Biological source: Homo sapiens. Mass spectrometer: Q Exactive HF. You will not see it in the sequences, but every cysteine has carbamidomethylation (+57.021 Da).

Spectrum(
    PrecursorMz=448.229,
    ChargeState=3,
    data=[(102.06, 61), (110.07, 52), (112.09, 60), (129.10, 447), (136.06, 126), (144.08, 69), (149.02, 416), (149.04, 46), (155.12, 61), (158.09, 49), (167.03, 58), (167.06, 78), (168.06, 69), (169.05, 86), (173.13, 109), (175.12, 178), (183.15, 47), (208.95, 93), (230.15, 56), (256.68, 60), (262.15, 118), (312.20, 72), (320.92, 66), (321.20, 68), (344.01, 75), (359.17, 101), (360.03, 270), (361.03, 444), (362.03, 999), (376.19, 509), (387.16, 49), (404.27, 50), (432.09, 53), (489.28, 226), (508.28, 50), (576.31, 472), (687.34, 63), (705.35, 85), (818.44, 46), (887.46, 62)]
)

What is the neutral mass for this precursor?
Result 1341.665 Da; calc: (m/z − 1.00728) × 3.

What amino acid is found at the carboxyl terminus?
The residue is arginine (R).

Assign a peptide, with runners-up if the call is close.
TKKS[+79.9663]LESINSR
Chance of being right: 0.98

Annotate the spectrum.
imm(E)	102.06
imm(R-NH3)	112.09
y(1)-NH3	158.09
y(1)	175.12
b(2)	230.15
y(2)	262.15
y(3)-NH3	359.17
y(3)	376.19
y(4)	489.28
y(9)-H3PO4 2+	508.28
y(5)	576.31
y(6)-H2O	687.34
y(6)	705.35
y(7)	818.44
y(8)-H3PO4	887.46

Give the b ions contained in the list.
b2.